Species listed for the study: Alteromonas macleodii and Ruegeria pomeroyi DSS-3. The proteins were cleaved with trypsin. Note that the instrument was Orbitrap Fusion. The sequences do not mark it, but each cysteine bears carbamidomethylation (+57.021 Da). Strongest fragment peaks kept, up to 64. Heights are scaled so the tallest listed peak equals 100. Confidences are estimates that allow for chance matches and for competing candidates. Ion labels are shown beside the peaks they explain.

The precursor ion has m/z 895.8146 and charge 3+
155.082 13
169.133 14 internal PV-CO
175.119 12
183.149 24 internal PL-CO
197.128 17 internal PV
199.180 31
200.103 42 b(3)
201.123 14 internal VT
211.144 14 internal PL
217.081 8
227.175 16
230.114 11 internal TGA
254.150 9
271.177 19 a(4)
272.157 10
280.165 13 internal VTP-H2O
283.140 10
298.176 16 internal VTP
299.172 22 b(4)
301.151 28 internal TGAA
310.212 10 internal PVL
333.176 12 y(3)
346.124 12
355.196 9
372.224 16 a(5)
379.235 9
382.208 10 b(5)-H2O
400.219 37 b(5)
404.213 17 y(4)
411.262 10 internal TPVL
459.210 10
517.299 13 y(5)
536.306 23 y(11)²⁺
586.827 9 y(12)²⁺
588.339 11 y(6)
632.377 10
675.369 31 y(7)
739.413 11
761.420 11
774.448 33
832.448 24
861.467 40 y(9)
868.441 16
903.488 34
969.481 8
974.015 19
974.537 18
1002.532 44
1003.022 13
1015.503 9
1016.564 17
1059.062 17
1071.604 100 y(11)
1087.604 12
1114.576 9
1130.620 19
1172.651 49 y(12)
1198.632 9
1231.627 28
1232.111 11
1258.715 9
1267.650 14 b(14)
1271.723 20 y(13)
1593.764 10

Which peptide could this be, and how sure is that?
1. GAAVTPVLTGAAEEFVTPLSVSALAGEK (confidence 0.99)
Another precursor seems to contribute: LITDELGPLADEYKQVEPLFIER [z=3] - 175.12 = y(1) | 227.18 = b(2) | 774.45 = y(6) | 903.49 = y(7) | 1130.62 = y(9) | 1258.72 = y(10)